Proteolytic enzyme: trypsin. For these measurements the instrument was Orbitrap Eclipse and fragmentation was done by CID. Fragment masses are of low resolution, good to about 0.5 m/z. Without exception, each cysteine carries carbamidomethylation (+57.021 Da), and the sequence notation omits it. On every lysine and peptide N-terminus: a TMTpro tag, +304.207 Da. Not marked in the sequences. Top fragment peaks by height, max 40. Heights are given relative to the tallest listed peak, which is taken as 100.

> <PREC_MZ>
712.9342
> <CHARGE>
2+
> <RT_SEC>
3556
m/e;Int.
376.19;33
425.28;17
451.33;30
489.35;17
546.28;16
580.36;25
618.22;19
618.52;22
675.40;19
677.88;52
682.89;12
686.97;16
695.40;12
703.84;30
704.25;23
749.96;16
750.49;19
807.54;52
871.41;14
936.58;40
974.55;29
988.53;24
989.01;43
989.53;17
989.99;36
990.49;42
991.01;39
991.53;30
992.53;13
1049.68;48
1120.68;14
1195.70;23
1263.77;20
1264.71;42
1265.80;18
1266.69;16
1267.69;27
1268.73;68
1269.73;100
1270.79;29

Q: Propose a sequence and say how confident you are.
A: AIEENIK
Reliability: 0.85
Next best: -

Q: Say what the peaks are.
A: 807.54 -> y4, 1049.68 -> y6, 936.58 -> y5, 376.19 -> b1, 451.33 -> y1, 703.84 -> precursor-H2O++, 974.55 -> b6, 618.52 -> b3, 489.35 -> b2